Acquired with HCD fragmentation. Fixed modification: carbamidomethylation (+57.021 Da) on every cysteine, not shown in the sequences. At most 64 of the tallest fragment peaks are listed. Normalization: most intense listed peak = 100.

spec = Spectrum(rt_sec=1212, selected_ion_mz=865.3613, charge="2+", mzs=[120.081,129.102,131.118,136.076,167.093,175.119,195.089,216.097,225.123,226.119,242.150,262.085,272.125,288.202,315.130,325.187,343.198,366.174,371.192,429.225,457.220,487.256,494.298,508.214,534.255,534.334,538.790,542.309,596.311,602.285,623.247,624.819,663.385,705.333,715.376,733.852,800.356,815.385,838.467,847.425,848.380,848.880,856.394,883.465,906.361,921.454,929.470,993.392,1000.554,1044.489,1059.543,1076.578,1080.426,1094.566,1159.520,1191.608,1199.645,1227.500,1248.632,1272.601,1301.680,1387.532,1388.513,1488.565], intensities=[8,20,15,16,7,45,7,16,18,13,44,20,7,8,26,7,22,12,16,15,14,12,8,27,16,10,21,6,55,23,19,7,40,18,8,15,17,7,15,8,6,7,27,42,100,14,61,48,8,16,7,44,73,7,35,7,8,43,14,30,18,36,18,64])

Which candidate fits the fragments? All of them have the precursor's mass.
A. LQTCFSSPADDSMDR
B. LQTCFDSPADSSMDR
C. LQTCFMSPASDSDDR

LQTCFSSPADDSMDR, candidate A. How many b and y ions does each candidate match? 11 for A, 8 for B and 7 for C.

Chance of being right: 99%
Matched peaks:
mz,ion
120.081,Imm-F
175.119,y1
225.123,b2-NH3
242.150,b2
272.125,int. SSP
325.187,b3-H2O
343.198,b3
508.214,y4
623.247,y5
906.361,y8
993.392,y9
1080.426,y10
1227.500,y11
1387.532,y12
1488.565,y13